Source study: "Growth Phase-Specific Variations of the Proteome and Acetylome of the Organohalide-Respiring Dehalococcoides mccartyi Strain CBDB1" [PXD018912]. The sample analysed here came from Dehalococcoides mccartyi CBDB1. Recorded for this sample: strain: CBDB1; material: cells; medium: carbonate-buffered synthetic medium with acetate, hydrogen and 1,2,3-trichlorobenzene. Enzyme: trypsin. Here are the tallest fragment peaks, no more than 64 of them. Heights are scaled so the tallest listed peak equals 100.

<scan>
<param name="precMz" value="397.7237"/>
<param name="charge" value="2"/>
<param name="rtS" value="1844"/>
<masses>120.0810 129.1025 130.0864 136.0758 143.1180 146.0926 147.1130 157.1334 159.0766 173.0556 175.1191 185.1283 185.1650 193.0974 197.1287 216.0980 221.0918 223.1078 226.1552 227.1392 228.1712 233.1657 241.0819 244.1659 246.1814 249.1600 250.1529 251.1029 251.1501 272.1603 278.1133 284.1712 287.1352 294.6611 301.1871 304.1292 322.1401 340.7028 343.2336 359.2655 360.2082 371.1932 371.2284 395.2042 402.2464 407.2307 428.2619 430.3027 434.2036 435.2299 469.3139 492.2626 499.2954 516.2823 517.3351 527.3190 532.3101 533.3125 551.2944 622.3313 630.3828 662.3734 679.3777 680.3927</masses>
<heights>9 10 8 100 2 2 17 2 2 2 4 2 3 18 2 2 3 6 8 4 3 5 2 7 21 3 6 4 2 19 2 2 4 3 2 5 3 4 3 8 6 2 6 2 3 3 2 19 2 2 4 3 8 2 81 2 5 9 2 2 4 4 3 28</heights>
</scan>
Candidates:
* GGYSALVK: 99%
Molecular formula: C36H59N9O11
Monoisotopic mass: 793.4334 Da
Backbone bonds with an ion: 6 of 7
From protein: Hydrogenase subunit HymB (cbdbA846, A0A916KMF7)
Residues: 158-165
Species: Dehalococcoides mccartyi
Measured neutral mass: 793.433 Da
Fragment matches: 136.08: imm(Y), 517.34: y5, 680.39: y6, 246.18: y2, 272.16: internal-SAL, 430.30: y4, 193.10: internal-GY-28, 147.11: y1, 129.10: y1-18, 359.27: y3, 130.09: y1-17, 371.23: internal-SALV, 360.21: y7-18^2, 223.11: internal-YS-28, 304.13: internal-YSA-18, 340.70: y6^2, 251.10: internal-YS, 228.17: y2-18, 221.09: internal-GY, 322.14: internal-YSA, 278.11: b3, 185.13: internal-AL, 157.13: internal-AL-28, 159.08: internal-SA